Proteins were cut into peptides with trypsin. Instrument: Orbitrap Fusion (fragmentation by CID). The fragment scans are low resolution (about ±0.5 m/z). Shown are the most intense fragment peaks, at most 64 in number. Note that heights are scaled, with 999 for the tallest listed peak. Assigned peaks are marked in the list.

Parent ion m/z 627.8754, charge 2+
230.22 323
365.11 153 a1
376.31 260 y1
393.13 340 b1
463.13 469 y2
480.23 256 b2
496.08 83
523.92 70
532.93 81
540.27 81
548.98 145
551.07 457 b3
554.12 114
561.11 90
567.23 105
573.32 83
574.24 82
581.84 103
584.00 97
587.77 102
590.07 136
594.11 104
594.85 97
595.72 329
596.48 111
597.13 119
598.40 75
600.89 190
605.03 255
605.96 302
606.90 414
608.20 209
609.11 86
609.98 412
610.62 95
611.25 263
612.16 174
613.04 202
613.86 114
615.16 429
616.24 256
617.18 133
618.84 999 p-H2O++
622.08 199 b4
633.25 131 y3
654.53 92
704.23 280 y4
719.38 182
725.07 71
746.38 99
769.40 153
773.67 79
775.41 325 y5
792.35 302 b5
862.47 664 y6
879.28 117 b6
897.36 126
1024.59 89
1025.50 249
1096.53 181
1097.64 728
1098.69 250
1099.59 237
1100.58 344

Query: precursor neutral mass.
Computed: 1253.736 Da. Method: (m/z − 1.00728) × 2.

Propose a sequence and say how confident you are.
(+229.16)-YSAAK(+42.01)SK(+229.16)
Probability correct: 98%

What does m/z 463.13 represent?
For m/z 463.13, the assignment is y2: the last 2 residues (SK), charge 1+.

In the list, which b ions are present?
b1, b2, b3, b4, b5 and b6.

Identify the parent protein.
Large ribosomal subunit protein eL6 (RPL6, Q02878), residues 73 to 79.

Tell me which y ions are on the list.
y1, y2, y3, y4, y5 and y6.